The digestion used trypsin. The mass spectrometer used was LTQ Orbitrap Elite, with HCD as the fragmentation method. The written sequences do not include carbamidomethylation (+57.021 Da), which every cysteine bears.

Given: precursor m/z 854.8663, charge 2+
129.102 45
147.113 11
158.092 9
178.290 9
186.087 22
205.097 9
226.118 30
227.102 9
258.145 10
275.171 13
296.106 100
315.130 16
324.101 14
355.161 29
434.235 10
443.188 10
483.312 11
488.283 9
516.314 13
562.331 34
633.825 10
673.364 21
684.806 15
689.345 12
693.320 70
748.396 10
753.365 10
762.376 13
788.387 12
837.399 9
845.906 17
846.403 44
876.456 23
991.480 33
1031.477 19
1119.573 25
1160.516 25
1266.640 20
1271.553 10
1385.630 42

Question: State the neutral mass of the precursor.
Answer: The neutral mass is 1707.718 Da, from (m/z − 1.00728) × 2.

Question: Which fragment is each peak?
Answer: y1-H2O+ = 129.102 | y1+ = 147.113 | GQ-CO internal = 158.092 | GQ internal = 186.087 | PQ internal = 226.118 | y2-NH3+ = 258.145 | y2+ = 275.171 | a2+ = 296.106 | b2+ = 324.101 | PQE internal = 355.161 | y4+ = 488.283 | y6+ = 673.364 | y12-NH3++ = 684.806 | y12++ = 693.320 | y7+ = 788.387 | y9+ = 1031.477 | y10+ = 1160.516 | y11-NH3+ = 1271.553 | y12+ = 1385.630

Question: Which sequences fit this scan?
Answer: CYPQENEDGQNVQK
Assignment confidence: 0.99

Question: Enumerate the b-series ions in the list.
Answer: b2.